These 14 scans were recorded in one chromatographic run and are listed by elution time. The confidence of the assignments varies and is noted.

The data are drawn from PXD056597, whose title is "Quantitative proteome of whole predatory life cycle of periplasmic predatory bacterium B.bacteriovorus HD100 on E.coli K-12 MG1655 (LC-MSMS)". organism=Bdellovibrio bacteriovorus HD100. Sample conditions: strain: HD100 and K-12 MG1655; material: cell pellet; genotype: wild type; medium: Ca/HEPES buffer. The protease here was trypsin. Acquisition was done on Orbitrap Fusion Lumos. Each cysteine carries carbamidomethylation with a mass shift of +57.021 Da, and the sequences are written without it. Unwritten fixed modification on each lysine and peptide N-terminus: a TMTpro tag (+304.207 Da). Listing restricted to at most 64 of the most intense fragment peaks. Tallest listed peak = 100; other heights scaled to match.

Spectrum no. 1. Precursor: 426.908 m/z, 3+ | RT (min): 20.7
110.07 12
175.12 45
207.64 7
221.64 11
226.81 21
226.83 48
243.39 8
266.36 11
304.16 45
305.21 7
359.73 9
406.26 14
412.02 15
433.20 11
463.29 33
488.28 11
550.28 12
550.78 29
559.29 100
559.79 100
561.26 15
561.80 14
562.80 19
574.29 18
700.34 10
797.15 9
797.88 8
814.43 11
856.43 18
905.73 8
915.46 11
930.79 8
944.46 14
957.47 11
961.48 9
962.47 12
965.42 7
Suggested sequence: TGVRQEER (prob. 95%)
Molecular formula: C46[13C]7H92N16[15N]2O18
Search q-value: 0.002
Observed mass: 1277.702 Da
Marked peaks: [(175.12, "y1"), (304.16, "y2"), (305.21, "cleaved tag"), (359.73, "b4++"), (406.26, "b1"), (433.20, "y3"), (463.29, "b2"), (488.28, "b6++"), (561.26, "y4"), (700.34, "y5-NH3"), (856.43, "y7-NH3")]

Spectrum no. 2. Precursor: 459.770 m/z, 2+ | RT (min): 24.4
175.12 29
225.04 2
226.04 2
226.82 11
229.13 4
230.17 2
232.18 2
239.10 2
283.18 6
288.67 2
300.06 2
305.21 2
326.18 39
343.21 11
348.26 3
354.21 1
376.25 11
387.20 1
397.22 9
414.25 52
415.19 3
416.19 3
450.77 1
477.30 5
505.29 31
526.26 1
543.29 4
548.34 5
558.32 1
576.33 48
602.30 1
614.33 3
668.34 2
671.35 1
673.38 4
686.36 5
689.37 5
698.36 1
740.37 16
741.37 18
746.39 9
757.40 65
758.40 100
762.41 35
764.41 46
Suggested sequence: no confident match
Observed mass: 917.525 Da

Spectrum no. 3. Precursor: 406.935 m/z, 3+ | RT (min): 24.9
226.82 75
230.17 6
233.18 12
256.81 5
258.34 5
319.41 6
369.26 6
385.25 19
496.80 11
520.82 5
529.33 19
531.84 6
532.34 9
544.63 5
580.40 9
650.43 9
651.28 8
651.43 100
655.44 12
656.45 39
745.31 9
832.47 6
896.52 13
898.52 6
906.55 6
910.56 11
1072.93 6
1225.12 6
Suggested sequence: unknown
Observed mass: 1217.783 Da

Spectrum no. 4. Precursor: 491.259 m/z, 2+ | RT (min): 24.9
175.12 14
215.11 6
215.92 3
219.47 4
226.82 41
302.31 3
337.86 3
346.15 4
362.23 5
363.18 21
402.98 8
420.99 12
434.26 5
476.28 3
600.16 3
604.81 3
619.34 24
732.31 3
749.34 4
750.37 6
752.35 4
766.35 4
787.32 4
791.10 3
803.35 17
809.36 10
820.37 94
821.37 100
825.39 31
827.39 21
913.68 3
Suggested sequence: not identified
Observed mass: 980.503 Da

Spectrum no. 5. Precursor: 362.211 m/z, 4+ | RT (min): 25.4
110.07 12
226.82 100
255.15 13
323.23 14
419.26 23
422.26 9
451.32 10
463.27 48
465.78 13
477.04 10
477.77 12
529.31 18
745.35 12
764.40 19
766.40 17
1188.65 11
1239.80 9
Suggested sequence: no reliable match
Observed mass: 1444.815 Da

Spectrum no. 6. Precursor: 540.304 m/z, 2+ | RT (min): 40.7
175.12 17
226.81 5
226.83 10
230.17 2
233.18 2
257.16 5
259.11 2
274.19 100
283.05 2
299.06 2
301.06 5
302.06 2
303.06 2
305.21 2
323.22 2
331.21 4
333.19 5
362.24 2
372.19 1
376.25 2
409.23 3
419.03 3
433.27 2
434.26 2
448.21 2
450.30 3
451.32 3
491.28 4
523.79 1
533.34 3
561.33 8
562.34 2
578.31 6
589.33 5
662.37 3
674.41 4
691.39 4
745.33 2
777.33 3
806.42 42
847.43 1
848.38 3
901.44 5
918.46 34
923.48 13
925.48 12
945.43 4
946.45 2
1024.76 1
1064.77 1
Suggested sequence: GESLDVR (prob. 80%)
Observed mass: 1078.593 Da
Marked peaks: [(175.12, "y1"), (257.16, "y2-NH3"), (274.19, "y2"), (305.21, "cleaved tag"), (362.24, "b1"), (372.19, "y3-NH3"), (491.28, "b2"), (578.31, "b3"), (589.33, "y5"), (691.39, "b4"), (806.42, "b5")]

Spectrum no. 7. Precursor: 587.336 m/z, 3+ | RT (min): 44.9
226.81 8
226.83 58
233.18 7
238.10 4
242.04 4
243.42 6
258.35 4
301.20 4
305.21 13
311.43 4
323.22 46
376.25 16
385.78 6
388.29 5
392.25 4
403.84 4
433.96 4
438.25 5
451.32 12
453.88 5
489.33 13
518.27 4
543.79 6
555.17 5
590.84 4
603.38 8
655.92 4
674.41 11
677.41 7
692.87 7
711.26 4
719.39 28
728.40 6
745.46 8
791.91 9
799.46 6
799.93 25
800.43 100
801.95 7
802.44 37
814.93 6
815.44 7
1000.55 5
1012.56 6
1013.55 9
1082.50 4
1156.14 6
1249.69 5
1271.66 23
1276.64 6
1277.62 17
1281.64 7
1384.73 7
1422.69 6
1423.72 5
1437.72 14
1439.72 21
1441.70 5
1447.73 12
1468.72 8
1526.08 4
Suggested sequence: none found
Observed mass: 1758.986 Da

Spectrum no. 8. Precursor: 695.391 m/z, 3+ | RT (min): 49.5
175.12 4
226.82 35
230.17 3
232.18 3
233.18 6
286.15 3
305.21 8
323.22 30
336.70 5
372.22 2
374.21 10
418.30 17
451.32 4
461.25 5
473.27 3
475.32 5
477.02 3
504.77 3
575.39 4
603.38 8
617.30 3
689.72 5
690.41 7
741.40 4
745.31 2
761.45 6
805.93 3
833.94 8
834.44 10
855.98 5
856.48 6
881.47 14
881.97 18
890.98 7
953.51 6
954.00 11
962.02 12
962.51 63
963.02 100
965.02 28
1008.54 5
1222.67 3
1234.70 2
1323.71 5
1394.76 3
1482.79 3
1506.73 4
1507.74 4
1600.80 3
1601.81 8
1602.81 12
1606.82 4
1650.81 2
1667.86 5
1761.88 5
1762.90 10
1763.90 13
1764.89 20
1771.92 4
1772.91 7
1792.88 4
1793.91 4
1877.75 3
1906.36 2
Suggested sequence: no reliable match
Observed mass: 2083.151 Da

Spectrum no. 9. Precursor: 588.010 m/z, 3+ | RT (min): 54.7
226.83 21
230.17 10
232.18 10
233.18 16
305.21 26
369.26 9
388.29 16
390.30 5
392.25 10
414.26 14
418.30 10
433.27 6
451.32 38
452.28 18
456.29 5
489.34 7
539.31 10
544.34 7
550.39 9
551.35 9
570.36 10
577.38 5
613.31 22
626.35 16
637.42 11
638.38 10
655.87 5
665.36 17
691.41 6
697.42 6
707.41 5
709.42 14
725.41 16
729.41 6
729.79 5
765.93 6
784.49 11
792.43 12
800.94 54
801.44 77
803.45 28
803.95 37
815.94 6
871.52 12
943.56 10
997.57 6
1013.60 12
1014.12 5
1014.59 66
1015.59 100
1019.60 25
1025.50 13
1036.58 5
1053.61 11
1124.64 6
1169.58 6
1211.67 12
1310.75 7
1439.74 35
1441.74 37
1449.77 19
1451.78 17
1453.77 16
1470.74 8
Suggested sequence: FVSAPEGYRK (prob. 85%)
Molecular formula: C69[13C]14H130N16[15N]4O21
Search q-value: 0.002
Observed mass: 1761.008 Da
Marked peaks: [(305.21, "cleaved tag"), (414.26, "y4++"), (451.32, "y1"), (452.28, "b1"), (551.35, "b2"), (638.38, "b3"), (655.87, "y9++"), (691.41, "b4-H2O"), (709.42, "b4"), (1036.58, "y6-NH3"), (1053.61, "y6"), (1124.64, "y7"), (1211.67, "y8"), (1310.75, "y9")]

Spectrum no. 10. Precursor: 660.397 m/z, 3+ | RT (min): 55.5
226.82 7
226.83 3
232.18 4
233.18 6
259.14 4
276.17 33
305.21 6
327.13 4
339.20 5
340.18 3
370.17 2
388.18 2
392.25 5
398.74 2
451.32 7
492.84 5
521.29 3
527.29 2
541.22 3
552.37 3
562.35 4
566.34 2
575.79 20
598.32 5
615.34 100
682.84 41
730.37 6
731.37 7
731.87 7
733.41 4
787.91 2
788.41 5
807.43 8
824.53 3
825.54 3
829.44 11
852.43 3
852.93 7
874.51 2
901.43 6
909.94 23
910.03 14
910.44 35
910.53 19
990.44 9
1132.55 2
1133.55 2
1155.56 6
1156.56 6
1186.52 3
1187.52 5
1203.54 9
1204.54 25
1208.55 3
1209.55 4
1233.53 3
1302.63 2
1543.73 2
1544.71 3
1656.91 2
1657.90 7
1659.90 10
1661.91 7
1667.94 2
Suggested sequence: SAGNVFDKTK (prob. 75%)
Observed mass: 1978.169 Da
Marked peaks: [(305.21, "cleaved tag"), (392.25, "b1"), (451.32, "y1"), (492.84, "y3++"), (552.37, "y2"), (733.41, "b5")]
Further peaks fit a co-eluting peptide: SERFPNDVDPIETR, 3+, precursor 660.34. Ions: y2 276.17, b2 521.29, y5 615.34, y6 730.37, y7 829.44, y10 1155.56, y11 1302.63

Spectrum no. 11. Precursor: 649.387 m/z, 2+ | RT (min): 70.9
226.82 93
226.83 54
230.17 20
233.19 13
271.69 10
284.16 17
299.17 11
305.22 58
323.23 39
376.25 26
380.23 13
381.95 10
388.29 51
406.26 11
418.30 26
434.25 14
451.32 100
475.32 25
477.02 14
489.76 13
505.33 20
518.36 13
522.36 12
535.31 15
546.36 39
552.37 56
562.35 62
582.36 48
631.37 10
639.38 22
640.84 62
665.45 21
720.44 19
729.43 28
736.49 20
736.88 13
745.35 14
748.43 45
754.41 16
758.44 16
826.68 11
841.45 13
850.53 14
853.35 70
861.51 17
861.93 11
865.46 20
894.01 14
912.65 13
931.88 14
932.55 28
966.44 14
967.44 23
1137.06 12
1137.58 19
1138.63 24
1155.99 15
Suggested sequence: no peptide assigned
Observed mass: 1296.759 Da

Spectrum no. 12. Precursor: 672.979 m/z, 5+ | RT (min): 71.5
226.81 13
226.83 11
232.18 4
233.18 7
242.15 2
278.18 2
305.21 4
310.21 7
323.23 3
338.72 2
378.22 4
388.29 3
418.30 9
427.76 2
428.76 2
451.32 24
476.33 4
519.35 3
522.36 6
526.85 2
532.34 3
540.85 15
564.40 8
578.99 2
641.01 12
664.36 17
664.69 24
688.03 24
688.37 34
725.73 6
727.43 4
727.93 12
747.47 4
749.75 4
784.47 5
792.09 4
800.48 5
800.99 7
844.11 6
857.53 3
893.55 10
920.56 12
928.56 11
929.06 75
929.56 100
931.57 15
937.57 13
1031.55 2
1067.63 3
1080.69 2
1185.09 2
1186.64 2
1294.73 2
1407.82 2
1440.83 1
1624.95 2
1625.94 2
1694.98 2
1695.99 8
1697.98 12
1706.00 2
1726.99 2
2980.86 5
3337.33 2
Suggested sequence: unassigned
Observed mass: 3359.859 Da

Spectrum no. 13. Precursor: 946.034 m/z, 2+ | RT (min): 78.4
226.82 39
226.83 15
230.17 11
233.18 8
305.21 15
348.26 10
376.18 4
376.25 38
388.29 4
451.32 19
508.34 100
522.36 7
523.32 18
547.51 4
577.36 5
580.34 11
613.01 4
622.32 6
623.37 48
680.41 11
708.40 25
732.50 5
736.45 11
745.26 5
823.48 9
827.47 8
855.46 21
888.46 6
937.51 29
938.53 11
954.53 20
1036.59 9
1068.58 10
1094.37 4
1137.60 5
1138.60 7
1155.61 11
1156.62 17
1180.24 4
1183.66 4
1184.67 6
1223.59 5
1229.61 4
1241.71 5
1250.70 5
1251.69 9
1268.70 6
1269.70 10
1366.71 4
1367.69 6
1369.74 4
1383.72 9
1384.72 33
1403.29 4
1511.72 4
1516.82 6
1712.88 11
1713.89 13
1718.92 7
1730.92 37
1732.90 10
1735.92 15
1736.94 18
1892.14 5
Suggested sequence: no confident match
Observed mass: 1890.053 Da

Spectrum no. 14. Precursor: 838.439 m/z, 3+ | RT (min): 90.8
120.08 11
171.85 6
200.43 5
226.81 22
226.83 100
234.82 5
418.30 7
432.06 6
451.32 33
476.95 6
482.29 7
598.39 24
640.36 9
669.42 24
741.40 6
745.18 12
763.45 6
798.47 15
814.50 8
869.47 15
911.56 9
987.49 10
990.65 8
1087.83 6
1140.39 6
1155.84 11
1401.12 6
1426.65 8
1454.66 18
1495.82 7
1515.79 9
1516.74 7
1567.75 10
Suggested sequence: no peptide assigned
Observed mass: 2512.295 Da